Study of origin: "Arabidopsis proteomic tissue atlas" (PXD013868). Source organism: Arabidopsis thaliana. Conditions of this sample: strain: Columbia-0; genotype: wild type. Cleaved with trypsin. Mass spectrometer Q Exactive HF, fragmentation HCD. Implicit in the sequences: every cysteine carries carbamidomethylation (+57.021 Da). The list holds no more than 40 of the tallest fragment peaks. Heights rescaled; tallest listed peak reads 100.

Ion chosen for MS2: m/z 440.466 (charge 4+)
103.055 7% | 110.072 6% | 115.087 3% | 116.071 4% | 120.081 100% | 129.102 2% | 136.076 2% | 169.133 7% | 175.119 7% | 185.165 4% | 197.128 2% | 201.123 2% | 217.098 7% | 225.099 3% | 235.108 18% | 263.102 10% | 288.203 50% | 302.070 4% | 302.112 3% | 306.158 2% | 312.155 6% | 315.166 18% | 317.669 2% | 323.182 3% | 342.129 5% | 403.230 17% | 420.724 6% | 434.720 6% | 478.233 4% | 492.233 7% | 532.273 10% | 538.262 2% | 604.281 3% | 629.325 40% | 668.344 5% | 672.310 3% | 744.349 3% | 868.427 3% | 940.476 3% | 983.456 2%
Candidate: FDFSHGKPVDPEDLR - 0.99
PTMs: none; Monoisotopic mass: 1757.8373 Da; Observed mass: 1757.835 Da
Explained peaks: 120.081 -> imm F; 288.203 -> y2; 629.325 -> y5; 235.108 -> a2; 315.166 -> y5^2+; 403.230 -> y3; 263.102 -> b2; 532.273 -> y4; 175.119 -> y1; 169.133 -> internal PV-CO; 312.155 -> internal PVD; 110.072 -> imm H; 342.129 -> internal DPE; 744.349 -> y6; 323.182 -> internal HGK; 225.099 -> internal SH; 940.476 -> y8; 197.128 -> internal PV; 306.158 -> y5-H2O^2+